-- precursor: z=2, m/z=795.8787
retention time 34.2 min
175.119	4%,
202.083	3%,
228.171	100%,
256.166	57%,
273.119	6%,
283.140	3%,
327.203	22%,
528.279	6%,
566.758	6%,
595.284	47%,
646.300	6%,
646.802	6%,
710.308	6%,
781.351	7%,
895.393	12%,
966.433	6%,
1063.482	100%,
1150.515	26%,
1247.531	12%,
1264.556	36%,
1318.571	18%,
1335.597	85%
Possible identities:
1. (cam)-VVANSPANADYQER (confidence 70%)
Neutral mass: 1589.743 Da
Annotation: y1 175.119; NS internal 202.083; a2 228.171; b2 256.166; ANS internal 273.119; PAN internal 283.140; b3 327.203; b5 528.279; y10-H2O++ 566.758; y4 595.284; y5 710.308; y6 781.351; y7 895.393; y8 966.433; y9 1063.482; y10 1150.515; y11-NH3 1247.531; y11 1264.556; y12-NH3 1318.571; y12 1335.597

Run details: Sample from Mus musculus. Experimental condition: material: soleus muscle fiber sarcoplasm, laser-microdissected; extract: tryptic digest. The protease here was trypsin. The instrument was Q Exactive.